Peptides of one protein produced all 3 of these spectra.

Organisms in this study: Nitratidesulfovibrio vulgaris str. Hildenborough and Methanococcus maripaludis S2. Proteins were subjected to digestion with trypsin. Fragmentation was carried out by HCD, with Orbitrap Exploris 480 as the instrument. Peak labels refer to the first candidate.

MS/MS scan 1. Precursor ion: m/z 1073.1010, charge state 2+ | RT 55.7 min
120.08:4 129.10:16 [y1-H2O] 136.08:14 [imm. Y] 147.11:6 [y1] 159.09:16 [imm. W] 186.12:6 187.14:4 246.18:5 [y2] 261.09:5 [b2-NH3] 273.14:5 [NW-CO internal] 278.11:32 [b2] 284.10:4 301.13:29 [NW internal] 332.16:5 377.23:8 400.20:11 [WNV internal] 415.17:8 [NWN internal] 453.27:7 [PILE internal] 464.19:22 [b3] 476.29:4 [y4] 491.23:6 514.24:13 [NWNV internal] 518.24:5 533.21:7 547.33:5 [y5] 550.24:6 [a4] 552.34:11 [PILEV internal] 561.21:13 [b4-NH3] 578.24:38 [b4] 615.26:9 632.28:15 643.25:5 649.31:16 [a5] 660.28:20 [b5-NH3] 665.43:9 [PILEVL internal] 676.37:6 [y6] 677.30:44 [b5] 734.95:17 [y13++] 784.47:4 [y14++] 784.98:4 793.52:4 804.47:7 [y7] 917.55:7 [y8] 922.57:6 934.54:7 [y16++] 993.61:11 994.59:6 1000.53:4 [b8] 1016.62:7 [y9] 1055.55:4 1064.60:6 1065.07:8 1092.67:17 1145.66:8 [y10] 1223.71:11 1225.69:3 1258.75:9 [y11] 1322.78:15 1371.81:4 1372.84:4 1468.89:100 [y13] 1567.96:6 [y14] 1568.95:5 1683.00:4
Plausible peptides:
#1 YNWNVPILEVLKEAVMVK	99%

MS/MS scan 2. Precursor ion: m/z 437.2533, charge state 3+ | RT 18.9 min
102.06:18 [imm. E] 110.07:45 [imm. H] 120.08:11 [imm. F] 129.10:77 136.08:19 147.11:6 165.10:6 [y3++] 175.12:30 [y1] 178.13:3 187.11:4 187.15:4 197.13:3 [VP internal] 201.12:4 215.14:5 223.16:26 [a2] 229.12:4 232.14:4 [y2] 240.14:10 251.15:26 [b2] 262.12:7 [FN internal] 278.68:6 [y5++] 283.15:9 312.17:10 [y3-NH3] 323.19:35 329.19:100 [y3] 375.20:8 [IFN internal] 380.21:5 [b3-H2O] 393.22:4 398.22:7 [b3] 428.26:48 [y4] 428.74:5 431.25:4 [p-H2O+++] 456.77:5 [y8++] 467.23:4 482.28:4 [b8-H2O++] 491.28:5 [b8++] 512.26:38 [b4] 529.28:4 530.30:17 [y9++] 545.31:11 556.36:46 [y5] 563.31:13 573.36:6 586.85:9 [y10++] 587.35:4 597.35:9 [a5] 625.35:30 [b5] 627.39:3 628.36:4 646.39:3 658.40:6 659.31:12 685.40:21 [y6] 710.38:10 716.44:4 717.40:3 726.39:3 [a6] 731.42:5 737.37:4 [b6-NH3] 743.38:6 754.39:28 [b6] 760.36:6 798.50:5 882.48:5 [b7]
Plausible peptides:
#1 HIFNLEKVPGR	99%

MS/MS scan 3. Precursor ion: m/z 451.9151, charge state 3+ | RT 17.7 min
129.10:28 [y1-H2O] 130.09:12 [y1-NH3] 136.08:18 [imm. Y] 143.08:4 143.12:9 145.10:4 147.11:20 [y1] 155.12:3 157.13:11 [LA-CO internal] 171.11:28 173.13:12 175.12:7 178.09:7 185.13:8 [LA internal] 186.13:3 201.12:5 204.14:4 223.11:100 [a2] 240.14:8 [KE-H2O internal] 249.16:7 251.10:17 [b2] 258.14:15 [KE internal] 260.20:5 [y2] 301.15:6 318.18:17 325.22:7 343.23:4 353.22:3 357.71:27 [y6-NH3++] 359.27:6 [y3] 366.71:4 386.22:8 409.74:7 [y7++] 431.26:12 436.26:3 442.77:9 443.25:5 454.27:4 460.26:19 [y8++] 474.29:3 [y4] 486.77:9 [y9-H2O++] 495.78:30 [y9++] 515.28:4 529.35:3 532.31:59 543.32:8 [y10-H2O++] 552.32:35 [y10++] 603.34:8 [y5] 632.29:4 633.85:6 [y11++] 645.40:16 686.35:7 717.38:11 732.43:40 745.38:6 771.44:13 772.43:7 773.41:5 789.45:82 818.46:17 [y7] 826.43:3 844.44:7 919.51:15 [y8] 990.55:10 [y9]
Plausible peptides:
#1 SYLATSKEDVLK	99%

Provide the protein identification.
Conserved archaeal protein (MMP0083, Q6M135, Methanococcus maripaludis).

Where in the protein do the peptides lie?
HIFNLEKVPGR (89-99), SYLATSKEDVLK (151-162), YNWNVPILEVLKEAVMVK (168-185).

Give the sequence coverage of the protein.
The peptides cover 41 of the 359 residues, i.e. 11%.